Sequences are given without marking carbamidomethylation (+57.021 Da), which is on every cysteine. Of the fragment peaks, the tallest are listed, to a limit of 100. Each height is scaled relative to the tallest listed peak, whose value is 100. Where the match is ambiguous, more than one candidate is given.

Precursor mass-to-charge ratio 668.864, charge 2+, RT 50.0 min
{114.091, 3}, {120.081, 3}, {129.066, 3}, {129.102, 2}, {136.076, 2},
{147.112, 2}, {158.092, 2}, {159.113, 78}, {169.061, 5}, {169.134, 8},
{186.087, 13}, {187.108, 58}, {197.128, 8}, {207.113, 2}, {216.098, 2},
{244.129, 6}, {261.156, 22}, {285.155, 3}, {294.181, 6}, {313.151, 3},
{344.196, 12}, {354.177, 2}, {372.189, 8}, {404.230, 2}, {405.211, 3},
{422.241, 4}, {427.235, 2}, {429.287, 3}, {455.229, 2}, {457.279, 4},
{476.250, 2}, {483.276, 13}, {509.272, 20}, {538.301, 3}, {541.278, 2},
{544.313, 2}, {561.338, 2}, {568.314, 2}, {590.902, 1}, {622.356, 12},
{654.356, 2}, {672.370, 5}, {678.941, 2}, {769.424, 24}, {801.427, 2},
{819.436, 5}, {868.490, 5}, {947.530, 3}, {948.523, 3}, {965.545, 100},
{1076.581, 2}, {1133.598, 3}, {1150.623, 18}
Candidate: SVGQPVFLSQFK (0.90)
Modifications: none | Theoretical neutral mass: 1335.7187 Da | Protein match: Methyltransferase-like protein 22 (METTL22, Q9BUU2) | Position in protein: 40-51 | Observed mass: 1335.713 Da
Peak assignments: 965.545 -> y8; 159.113 -> a2; 187.108 -> b2; 769.424 -> y6; 509.272 -> y4; 1150.623 -> y10; 186.087 -> internal GQ; 483.276 -> y8++; 622.356 -> y5; 344.196 -> a4; 169.134 -> internal PV-CO; 197.128 -> internal PV; 372.189 -> b4; 294.181 -> y2; 244.129 -> b3; 868.490 -> y7; 672.370 -> internal PVFLSQ; 422.241 -> y3; 457.279 -> internal PVFL; 1133.598 -> y10-NH3; 405.211 -> y3-NH3; 538.301 -> y9-H2O++; 120.081 -> Imm-F; 948.523 -> y8-NH3; 285.155 -> internal VGQ; 947.530 -> y8-H2O; 129.102 -> y1-H2O; 216.098 -> internal SQ; 354.177 -> b4-H2O; 568.314 -> b6; 147.112 -> y1; 158.092 -> internal GQ-CO; 544.313 -> internal PVFLS; 1076.581 -> y9-NH3; 404.230 -> y3-H2O; 476.250 -> internal FLSQ

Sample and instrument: The sample under study is from Homo sapiens. The spectra were recorded with HCD fragmentation.